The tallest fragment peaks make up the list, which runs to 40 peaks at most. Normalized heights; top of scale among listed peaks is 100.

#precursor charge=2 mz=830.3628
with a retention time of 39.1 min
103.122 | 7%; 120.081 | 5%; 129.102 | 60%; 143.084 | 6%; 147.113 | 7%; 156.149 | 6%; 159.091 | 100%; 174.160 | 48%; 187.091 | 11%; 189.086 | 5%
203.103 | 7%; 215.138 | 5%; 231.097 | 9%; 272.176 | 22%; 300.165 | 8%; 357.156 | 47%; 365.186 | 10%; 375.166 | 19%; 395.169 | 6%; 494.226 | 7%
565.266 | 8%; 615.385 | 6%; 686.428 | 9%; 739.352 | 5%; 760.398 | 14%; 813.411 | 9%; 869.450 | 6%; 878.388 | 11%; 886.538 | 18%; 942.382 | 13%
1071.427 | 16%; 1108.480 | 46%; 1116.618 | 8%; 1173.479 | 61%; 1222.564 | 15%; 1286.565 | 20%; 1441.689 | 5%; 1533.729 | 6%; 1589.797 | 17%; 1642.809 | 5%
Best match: STWITEDDFAEM(+15.99)AK
ID confidence: firm
PTMs: oxidation on M12; Calculated monoisotopic mass: 1658.7134 Da; Precursor error: -1.4 ppm; Bonds covered: 8 of 13; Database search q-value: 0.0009; Residues the ladder does not order: S1-T2, I4-T5, D7-F9, M12-A13
Annotated peaks: 147.113 = y1, 365.186 = y3, 494.226 = y4, 565.266 = y5, 942.382 = y8, 1071.427 = y9, 189.086 = b2, 375.166 = b3, 129.102 = y1-H2O, 878.388 = y8-CH4SO, 1108.480 = y10-CH4SO, 357.156 = b3-H2O, 120.081 = Imm-F, 159.091 = Imm-W

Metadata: The proteins had been digested by trypsin.